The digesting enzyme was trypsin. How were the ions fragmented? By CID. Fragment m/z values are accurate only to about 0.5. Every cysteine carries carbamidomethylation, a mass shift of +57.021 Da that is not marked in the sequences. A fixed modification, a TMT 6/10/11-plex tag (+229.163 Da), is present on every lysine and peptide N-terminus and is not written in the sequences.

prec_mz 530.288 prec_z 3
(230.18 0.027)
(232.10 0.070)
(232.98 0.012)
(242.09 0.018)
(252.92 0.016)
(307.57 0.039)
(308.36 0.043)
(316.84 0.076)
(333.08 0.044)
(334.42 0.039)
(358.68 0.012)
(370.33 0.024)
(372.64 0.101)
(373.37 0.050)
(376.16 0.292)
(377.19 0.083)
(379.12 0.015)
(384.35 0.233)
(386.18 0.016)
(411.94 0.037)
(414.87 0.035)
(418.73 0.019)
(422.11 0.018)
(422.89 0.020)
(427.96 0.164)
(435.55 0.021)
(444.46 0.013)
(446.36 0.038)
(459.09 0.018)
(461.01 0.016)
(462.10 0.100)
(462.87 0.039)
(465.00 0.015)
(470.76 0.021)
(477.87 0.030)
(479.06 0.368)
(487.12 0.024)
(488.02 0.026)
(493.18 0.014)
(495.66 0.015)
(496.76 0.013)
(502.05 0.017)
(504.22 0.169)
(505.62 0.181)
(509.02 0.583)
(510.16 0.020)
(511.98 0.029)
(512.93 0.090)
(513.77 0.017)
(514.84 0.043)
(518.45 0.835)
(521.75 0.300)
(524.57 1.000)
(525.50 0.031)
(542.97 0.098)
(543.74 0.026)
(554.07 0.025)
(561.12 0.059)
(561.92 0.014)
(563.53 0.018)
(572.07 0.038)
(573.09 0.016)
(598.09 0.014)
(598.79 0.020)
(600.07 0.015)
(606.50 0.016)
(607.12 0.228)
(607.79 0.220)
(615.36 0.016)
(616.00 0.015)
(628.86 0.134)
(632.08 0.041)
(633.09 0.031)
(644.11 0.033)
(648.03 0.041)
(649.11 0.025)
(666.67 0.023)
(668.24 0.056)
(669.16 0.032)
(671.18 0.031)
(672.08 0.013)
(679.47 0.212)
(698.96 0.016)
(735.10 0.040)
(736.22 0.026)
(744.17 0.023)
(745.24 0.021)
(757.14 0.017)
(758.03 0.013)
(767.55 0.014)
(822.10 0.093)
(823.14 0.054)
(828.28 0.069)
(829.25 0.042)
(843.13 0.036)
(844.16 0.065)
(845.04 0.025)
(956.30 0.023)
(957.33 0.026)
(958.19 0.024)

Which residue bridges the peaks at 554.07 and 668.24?
Between the peaks lies a gap of 114.17, matching asparagine (N), for which the residue mass is 114.04.

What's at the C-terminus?
R = arginine.

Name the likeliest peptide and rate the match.
1. GAPVNVSSSDLTGR (99%)

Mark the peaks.
232.10 [y2+] | 333.08 [y3+] | 561.12 [y5+] | 735.10 [y7+] | 822.10 [y8+] | 518.45 [y10++] | 554.07 [b4+] | 668.24 [b5+] | 384.35 [b6++] | 427.96 [b7++] | 628.86 [b11++] | 679.47 [b12++] | 509.02 [y10-H2O++] | 607.12 [y12-H2O++] | 462.10 [b8-H2O++] | 505.62 [b9-H2O++] | 524.57 [precursor-H2O+++] | 561.92 [y5+ 13C] | 669.16 [b5+ 13C] | 823.14 [y8+ 13C]

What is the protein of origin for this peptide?
Casein kinase I isoform delta (Csnk1d, Q9DC28), residues 376 to 389.